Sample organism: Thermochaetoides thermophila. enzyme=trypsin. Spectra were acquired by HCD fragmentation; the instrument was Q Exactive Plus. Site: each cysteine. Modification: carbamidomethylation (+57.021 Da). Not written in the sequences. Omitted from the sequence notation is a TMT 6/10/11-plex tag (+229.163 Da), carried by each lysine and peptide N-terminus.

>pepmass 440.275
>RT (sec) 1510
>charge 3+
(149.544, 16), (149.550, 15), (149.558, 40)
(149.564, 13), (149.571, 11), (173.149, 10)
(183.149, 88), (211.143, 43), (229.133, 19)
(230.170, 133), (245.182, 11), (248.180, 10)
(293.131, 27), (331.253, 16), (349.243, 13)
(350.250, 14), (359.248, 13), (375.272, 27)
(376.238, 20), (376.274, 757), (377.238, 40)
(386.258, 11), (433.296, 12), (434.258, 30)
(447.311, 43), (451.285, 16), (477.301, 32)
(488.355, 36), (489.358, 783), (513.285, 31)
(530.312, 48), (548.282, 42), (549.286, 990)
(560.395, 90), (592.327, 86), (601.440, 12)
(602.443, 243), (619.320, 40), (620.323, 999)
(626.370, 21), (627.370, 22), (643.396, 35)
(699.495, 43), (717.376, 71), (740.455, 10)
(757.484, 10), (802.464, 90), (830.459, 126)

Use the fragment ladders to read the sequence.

The neutral mass of the precursor (m/z 440.275, 3+) is 1317.803 Da.

The y ladder begins at 19.018 (water plus a proton) and is read from the C-terminus:
y1 376.274: +357.256 = K(+229.16)
y2 489.358: +113.084 = L/I
y3 602.443: +113.085 = L/I
y4 699.495: +97.052 = P
Subtracting the last y ion from MH+: 619.32 = residues not identified by this step

b series, read from the N-terminus, starting from a proton (1.007):
b1 377.238: +376.231 = F with the terminal +229.16
b2 434.258: +57.020 = G
b3 549.286: +115.028 = D
b4 620.323: +71.037 = A
b5 717.376: +97.053 = P
b6 830.459: +113.083 = L/I
(MH+ - H2O) less the final b ion: 470.34 = a gap (could be K(+229.16) + L/I, in either order)

The spectrum is assigned to FGDAPLIK, calculated mass 1317.806 Da. The steps do not tell L from I, so the letters chosen there are not shown by the ladders.

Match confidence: 0.99
Ion assignments: 620.323 -> b4, 549.286 -> b3, 489.358 -> y2, 376.274 -> y1, 602.443 -> y3, 230.170 -> cleaved tag, 830.459 -> b6, 802.464 -> a6, 183.149 -> internal PL-CO, 592.327 -> a4, 717.376 -> b5, 211.143 -> internal PL, 699.495 -> y4, 377.238 -> b1, 434.258 -> b2, 350.250 -> y4++, 359.248 -> y1-NH3, 349.243 -> a1, 245.182 -> y2++